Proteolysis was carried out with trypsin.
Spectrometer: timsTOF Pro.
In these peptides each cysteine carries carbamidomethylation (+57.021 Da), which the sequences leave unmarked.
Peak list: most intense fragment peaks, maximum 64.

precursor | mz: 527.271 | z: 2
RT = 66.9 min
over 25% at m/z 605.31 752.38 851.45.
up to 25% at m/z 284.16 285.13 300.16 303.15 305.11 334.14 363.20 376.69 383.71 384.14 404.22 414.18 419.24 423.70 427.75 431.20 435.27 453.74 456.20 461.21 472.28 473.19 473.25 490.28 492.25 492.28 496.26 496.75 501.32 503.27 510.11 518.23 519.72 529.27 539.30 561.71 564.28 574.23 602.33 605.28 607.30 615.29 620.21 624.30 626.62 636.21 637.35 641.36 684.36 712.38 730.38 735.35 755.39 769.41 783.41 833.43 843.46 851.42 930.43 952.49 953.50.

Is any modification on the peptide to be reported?
No reportable modification.

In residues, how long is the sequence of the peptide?
Number of residues: 9.

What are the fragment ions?
284.16	b3-H2O
300.16	internal DAL
303.15	y5^2+
376.69	y6^2+
419.24	y3
473.25	y4-NH3
490.28	y4
605.31	y5
730.38	b7-H2O
735.35	y6-NH3
752.38	y6
833.43	y7-H2O
851.45	y7
952.49	y8

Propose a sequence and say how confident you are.
TTVFDALMR
Chance of being right: 99%
Alternatives: none

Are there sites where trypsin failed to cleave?
Missed cleavages: none.

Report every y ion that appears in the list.
y3, y4, y5, y6, y7 and y8.

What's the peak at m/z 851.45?
The m/z 851.45 peak is y7, meaning the last 7 residues (VFDALMR), charge 1+.

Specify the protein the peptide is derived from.
Protein transport protein Sec24C (XAT740_LOCUS9332, A0A814BGC8, Adineta ricciae), residues 718 to 726 (other genes whose proteins hold it: 1).